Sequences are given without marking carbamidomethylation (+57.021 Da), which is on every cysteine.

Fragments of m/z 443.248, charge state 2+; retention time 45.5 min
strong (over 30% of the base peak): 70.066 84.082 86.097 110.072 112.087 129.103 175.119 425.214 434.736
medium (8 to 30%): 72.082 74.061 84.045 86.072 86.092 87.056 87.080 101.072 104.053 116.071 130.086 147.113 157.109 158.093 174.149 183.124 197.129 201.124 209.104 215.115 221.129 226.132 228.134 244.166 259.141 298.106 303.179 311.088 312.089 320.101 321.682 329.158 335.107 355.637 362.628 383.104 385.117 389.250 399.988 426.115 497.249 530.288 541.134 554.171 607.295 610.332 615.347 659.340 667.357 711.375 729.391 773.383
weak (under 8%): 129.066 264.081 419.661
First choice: RNPELTR (0.99)
Modified residues: none
Chemical formula: C36H64N14O12
Monoisotopic mass: 884.4828 Da
Intensity explained: 42%
Backbone bonds with an ion: 5 of 6
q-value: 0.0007
Protein: FK506-binding protein 4 (FPR4, Q06205)
Observed mass: 884.481 Da
Interpreted peaks:
- 70.066: Imm-P
- 74.061: Imm-T
- 84.045: Imm-E-H2O
- 86.097: Imm-L/I
- 87.056: Imm-N
- 112.087: Imm-R-NH3
- 157.109: y1-H2O
- 158.093: y1-NH3
- 175.119: y1
- 259.141: y2-NH3
- 389.250: y3
- 434.736: precursor-NH3^2
- 497.249: b4
- 610.332: b5
- 615.347: y5
- 711.375: b6
- 729.391: y6

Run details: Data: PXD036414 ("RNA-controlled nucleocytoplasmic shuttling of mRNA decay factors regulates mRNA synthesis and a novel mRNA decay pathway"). The material is from Saccharomyces cerevisiae. The sample: treatment: anti-FLAG pull-down (bait Xrn1-FLAG); extract: SDS-PAGE in-gel tryptic digest. Digestion was done with trypsin. The peptide ions were fragmented by HCD; the mass spectrometer was Q Exactive.